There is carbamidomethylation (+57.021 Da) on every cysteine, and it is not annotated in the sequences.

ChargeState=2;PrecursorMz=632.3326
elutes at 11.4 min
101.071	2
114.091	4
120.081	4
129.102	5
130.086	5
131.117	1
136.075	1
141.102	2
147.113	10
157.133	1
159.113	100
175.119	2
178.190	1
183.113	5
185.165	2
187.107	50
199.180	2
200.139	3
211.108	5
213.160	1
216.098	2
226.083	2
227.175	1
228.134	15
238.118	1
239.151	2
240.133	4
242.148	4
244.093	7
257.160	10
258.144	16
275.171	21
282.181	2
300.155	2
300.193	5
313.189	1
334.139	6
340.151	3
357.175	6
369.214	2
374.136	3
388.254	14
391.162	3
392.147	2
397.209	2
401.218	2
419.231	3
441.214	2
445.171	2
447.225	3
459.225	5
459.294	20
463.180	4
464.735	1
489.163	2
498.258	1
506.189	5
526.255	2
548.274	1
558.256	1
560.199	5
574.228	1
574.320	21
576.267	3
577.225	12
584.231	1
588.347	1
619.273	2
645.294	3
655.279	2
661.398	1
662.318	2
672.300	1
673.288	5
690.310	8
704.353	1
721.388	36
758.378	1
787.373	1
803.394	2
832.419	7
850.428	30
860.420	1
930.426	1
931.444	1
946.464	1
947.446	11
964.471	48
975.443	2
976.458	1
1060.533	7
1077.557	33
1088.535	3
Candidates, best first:
1) SVLNEFDAIQK, confident
Mods: none; Precursor mass error: -0.0 ppm; Bonds covered: 9 of 10; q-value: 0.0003; Neutral mass: 1262.651 Da; Residues the ladder does not order: S1-V2
Ions assigned:
147.113 y1
275.171 y2
388.254 y3
459.294 y4
574.320 y5
721.388 y6
850.428 y7
964.471 y8
1077.557 y9
187.107 b2
300.193 b3
129.102 y1-H2O
130.086 y1-NH3
257.160 y2-H2O
258.144 y2-NH3
832.419 y7-H2O
946.464 y8-H2O
947.446 y8-NH3
1060.533 y9-NH3
282.181 b3-H2O
397.209 b4-NH3
526.255 b5-NH3
159.113 a2
185.165 internal VL-CO
200.139 internal LN-CO
213.160 internal VL
216.098 internal NE-CO
226.083 internal NE-H2O
228.134 internal LN
242.148 internal IQ
244.093 internal NE
300.155 internal DAI
313.189 internal AIQ
334.139 internal FDA
357.175 internal LNE
374.136 internal EFD-H2O
391.162 internal NEF
392.147 internal EFD
447.225 internal FDAI
463.180 internal EFDA
506.189 internal NEFD
101.071 imm. Q
120.081 imm. F

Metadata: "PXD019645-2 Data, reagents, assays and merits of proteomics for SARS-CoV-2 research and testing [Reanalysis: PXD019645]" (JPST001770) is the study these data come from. Protease: trypsin. Source instrument: Orbitrap Fusion Lumos.